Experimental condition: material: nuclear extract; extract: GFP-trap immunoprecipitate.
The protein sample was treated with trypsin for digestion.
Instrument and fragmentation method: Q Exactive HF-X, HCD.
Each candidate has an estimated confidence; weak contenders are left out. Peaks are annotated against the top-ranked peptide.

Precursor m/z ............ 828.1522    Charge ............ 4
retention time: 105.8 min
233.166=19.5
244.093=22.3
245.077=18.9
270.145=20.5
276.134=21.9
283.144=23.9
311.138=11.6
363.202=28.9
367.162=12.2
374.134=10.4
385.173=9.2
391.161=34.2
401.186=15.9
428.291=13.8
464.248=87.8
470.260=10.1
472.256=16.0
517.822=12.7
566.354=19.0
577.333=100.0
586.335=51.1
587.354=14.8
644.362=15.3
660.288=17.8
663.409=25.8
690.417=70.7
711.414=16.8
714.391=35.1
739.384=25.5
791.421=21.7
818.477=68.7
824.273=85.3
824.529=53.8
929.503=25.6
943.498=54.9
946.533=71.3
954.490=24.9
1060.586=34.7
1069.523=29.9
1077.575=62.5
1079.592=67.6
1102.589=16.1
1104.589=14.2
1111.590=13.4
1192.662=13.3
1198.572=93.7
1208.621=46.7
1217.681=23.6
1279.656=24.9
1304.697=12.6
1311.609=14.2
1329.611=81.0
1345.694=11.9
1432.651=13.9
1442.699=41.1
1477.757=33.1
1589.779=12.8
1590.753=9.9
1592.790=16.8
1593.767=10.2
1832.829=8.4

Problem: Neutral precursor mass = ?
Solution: 3308.580 Da, from (m/z − 1.00728) × 4.

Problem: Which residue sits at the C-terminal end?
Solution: Arginine (R)

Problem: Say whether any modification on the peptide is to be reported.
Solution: No, none.

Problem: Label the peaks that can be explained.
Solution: 363.202 y3, 464.248 y4, 577.333 y5, 690.417 y6, 818.477 y7, 946.533 y8, 1077.575 y9, 1208.621 y10, 1279.656 y11, 1477.757 y13, 739.384 y13 2+, 1592.790 y14, 428.291 b4, 644.362 b6, 791.421 b7, 954.490 b8, 1069.523 b9, 1198.572 b10, 1329.611 b11, 1442.699 b12, 1589.779 b13, 1832.829 b15, 929.503 y8-NH3, 1432.651 y24-H2O 2+, 1311.609 b11-H2O, 244.093 int(QD), 245.077 int(DE), 270.145 int(PTA), 276.134 int(FQ), 385.173 int(DPTA), 391.161 int(FQD), 401.186 int(PTAM), 660.288 int(PTAMMQ)

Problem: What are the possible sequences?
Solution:
- KTVVSEFYDEMIFQDPTAMMQQLLTTSR (0.99)

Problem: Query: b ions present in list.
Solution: b4, b6, b7, b8, b9, b10, b11, b12, b13 and b15.

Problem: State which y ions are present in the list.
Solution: y3, y4, y5, y6, y7, y8, y9, y10, y11, y13 and y14.

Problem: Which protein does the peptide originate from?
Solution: YEATS domain-containing protein 4 (Yeats4, Q9CR11), residues 132 to 159.